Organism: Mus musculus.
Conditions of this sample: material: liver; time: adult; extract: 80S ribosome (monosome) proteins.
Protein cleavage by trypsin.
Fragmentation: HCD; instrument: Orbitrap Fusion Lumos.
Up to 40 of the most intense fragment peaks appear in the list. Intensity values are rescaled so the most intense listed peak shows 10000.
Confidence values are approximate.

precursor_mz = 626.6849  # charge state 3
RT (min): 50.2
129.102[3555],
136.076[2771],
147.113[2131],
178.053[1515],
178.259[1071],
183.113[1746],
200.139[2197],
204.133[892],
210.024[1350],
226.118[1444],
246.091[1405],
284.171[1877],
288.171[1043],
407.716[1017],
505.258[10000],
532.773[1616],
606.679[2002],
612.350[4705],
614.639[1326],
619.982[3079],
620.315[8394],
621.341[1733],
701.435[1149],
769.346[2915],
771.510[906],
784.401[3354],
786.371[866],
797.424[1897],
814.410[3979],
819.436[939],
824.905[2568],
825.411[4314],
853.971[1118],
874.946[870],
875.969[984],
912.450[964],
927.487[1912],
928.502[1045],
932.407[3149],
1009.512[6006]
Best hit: K(+43.01)LDEAVAEAHLGKLNVK (0.20) / KLDEAVAEAHLGK(+43.01)LNVK (0.15)
Neutral mass: 1877.033 Da
Identified fragments under the best match:
129.102 → y1-H2O
147.113 → y1
771.510 → y7
797.424 → y15 2+
853.971 → y16 2+